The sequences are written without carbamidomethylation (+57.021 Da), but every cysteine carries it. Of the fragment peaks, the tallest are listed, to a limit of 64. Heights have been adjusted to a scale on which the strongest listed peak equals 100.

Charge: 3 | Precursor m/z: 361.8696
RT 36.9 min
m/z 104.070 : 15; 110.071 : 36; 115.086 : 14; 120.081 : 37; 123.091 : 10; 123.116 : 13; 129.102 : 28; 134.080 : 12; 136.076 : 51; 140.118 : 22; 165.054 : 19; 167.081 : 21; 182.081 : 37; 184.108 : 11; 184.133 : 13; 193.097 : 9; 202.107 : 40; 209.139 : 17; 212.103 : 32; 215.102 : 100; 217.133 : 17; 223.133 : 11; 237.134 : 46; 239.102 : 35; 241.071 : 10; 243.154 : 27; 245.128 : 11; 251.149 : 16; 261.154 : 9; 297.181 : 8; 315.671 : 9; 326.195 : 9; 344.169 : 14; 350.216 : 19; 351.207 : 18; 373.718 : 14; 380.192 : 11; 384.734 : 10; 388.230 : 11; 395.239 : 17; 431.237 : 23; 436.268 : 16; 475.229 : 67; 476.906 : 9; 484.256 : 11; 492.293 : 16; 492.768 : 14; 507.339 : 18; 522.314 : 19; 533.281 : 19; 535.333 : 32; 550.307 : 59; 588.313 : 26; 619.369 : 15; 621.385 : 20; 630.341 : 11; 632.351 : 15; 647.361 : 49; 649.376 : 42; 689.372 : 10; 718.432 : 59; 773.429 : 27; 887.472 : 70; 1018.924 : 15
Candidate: VPNGKIHVGY (confident)
Modified residues: none | Elemental formula: C50H78N14O13 | Theoretical neutral mass: 1082.5873 Da | Error: -0.3 ppm | Bonds covered: 8 of 9 | Source protein: Unconventional myosin-IXb (MYO9B, Q13459) | Position in protein: 1553-1562 | Order not shown by the fragments: G4-K5
Peaks accounted for: [(182.081, "y1"), (239.102, "y2"), (475.229, "y4"), (588.313, "y5"), (773.429, "y7"), (887.472, "y8"), (492.768, "y9^2"), (373.718, "b7^2"), (484.256, "y9-NH3^2"), (350.216, "internal-IHV"), (436.268, "internal-GKIH"), (647.361, "internal-PNGKIH"), (110.071, "imm H"), (136.076, "imm Y")]

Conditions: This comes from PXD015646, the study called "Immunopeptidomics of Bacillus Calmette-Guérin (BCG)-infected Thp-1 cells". The sample: organism: Homo sapiens infected with Mycobacterium bovis BCG; strain: THP-1; material: macrophage-like cells (PMA-differentiated); treatment: infection with BCG-GFP; extract: HLA class I-bound peptides (W6/32 immunoprecipitation); fraction: pooled even HPLC fractions. Protease: none. The data come from Orbitrap Fusion Lumos.